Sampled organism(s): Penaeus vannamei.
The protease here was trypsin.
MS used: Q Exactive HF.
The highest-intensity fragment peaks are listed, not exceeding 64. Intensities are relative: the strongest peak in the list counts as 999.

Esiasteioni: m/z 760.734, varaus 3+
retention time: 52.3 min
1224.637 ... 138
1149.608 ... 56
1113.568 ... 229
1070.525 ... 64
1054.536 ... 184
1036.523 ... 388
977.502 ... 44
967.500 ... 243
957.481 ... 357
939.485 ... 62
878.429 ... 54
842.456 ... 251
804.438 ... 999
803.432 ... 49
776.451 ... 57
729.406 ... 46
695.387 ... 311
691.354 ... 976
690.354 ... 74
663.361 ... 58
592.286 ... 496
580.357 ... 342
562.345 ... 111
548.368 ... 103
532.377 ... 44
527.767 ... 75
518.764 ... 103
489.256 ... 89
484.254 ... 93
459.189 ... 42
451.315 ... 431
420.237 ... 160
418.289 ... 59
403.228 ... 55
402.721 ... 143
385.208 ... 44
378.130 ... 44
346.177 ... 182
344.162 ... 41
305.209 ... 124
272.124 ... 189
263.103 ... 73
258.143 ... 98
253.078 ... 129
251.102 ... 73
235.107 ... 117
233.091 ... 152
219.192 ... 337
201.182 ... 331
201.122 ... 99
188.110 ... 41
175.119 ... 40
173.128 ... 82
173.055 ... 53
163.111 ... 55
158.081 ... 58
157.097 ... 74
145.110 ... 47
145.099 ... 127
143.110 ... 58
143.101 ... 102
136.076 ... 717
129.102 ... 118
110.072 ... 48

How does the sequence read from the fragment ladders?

Charge 3+ and m/z 760.734 put the neutral mass of the precursor at 2279.180 Da.

y fragments, read from the C-terminus, starting with one water and one proton (19.018):
y1 451.315: +432.297 = K(+304.21)
y2 580.357: +129.042 = E
y3 695.387: +115.030 = D
y4 842.456: +147.069 = F
y5 957.481: +115.025 = D
y? 1113.568: +156.087 = tentatively R, or G + V, order unknown
Delta mass, final y ion to intact peptide (MH+): 1166.62 = an unresolved gap

Take a proton (1.007) as the start and read the b series from the N-terminus:
b1 420.237: +419.230 = D with the terminal +304.21
b3 592.286: +172.049 = tentatively D + G, order unknown
b4 691.354: +99.068 = V
b5 804.438: +113.084 = L/I
b6 967.500: +163.062 = Y
b7 1054.536: +87.036 = S
b9 1224.637: +170.101 = tentatively A + V, or G + L/I, order unknown

Between the cleavages of b 1054.536 and y 1113.568, by the precursor mass: 113.09 = L/I
Between the cleavages of b 1224.637 and y 1113.568, by the precursor mass: 57.01 = G
Between the cleavages of b 1224.637 and y 957.481, by the precursor mass: 99.08 = V

So far the sequence reads (+304.21)-D<gap 172.049>VLYSLGVDFDEK(+304.21), with masses in place of the unread parts. L = Leu or Ile.

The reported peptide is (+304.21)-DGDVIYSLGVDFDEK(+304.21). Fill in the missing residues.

172.049: GD, 172.048 by calculation
The peptide's calculated mass is 2279.178 Da.

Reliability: 99%
Ion assignments:
129.102 → internal-GV-CO
136.076 → Y immonium
157.097 → internal-GV
173.055 → internal-GD
173.128 → internal-SL-CO
201.122 → internal-SL
233.091 → internal-YS-H2O
235.107 → internal-DF-CO
251.102 → internal-YS
258.143 → internal-SLG
263.103 → internal-DF
272.124 → internal-GDV
378.130 → internal-DFD
385.208 → internal-GDVI
420.237 → b1
451.315 → y1
562.345 → y2-H2O
580.357 → y2
592.286 → b3
663.361 → a4
691.354 → b4
695.387 → y3
804.438 → b5
842.456 → y4
957.481 → y5
967.500 → b6
1036.523 → b7-H2O
1054.536 → b7
1113.568 → y7
1149.608 → b8-H2O
1224.637 → b9